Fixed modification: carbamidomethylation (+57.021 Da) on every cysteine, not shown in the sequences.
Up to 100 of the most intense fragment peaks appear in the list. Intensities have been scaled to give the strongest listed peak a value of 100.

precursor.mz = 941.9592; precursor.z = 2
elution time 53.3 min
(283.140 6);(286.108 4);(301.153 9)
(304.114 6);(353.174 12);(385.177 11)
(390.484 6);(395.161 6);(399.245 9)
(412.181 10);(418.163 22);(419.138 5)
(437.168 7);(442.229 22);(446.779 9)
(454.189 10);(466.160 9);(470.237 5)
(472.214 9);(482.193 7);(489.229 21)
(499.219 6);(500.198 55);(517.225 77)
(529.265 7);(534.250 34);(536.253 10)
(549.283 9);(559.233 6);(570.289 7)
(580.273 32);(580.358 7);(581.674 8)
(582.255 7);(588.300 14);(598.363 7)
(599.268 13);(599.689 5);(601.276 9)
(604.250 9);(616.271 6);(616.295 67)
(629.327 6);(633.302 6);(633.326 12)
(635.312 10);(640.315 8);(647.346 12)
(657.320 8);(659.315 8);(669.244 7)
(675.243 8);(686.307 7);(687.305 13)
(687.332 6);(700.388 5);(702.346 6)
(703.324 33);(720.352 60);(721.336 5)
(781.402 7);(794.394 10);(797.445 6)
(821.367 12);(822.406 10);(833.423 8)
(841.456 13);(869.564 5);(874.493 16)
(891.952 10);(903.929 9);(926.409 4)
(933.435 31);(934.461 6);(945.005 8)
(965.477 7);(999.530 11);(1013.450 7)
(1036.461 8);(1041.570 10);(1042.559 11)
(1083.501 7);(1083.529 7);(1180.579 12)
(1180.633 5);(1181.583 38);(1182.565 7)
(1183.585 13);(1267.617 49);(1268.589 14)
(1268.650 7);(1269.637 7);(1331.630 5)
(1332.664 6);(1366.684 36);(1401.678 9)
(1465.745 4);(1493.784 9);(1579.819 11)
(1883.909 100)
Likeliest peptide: SSENVVSPSYLSVSADNK (almost certain)
Modifications: none
Error: +4.4 ppm
Bonds covered: 10 of 17
Protein match: 6-phosphogluconolactonase (BKM63_13215, A0A1J7CQ92)
Protein positions: 56-73
Taxon: Flavobacterium johnsoniae
Residues the ladder does not order: S1-E3, S9-Y10, S14-K18
Annotated peaks:
| m/z | ion |
|---|---|
| 286.108 | b3-H2O |
| 304.114 | b3 |
| 418.163 | b4 |
| 442.229 | int. ENVV |
| 489.229 | a5 |
| 499.219 | b5-H2O |
| 500.198 | b5-NH3 |
| 517.225 | b5 |
| 534.250 | y5 |
| 588.300 | a6 |
| 599.268 | b6-NH3 |
| 616.295 | b6 |
| 633.326 | y6 |
| 686.307 | b7-NH3 |
| 702.346 | y7-H2O |
| 703.324 | b7 |
| 720.352 | y7 |
| 781.402 | y15-H2O²⁺ |
| 833.423 | y8 |
| 933.435 | precursor-NH3²⁺ |
| 1083.529 | y10 |
| 1180.579 | y11 |
| 1267.617 | y12 |
| 1331.630 | b13-H2O |
| 1366.684 | y13 |
| 1465.745 | y14 |
| 1579.819 | y15 |

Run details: The material is from Flavobacterium johnsoniae. Experimental condition: medium: CYE medium. enzyme=trypsin. Instrument | timsTOF Pro.